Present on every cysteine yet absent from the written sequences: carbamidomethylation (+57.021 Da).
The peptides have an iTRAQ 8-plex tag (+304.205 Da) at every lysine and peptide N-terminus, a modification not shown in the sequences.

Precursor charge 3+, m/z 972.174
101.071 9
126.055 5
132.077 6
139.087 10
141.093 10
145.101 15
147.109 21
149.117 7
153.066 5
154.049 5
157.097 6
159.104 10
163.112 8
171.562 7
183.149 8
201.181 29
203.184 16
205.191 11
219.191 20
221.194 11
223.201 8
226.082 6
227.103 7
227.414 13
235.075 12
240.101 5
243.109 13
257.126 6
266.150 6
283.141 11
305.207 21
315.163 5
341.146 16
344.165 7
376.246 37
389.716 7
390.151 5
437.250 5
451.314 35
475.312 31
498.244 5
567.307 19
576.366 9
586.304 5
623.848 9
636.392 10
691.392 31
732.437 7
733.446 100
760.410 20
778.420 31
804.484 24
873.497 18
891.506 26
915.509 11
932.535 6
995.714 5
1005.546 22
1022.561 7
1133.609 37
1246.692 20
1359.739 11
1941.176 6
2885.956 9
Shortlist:
  AVTDSINQLISM[Oxidation]CTQQAPGQK (confidence 99%)
PTMs: oxidation on M12
Elemental formula: C108[13C]14H208N34[15N]2O41S2
Explained intensity: 57%
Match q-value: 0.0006
Neutral mass: 2913.500 Da
Residues the ladder does not order: I10-Q15, G19-Q20
Annotated peaks: {"451.314": "y1+", "636.392": "y3+", "733.446": "y4+", "804.484": "y5+", "932.535": "y6+", "376.246": "b1+", "475.312": "b2+", "576.366": "b3+", "691.392": "b4+", "778.420": "b5+", "891.506": "b6+", "1005.546": "b7+", "1133.609": "b8+", "1246.692": "b9+", "915.509": "y6-NH3+", "760.410": "b5-H2O+", "873.497": "b6-H2O+", "235.075": "internal-SM[Oxidation]", "243.109": "internal-NQ", "257.126": "internal-QQ", "283.141": "internal-PGQ", "315.163": "internal-SIN", "101.071": "imm. Q"}

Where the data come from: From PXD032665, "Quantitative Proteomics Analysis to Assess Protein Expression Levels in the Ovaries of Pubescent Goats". Origin (species): Capra hircus. Sample conditions: strain: Anhui white goat; material: ovary; itraq mix: prepubertal and pubertal ovaries. Protease used: trypsin. Spectra were acquired on Q Exactive HF.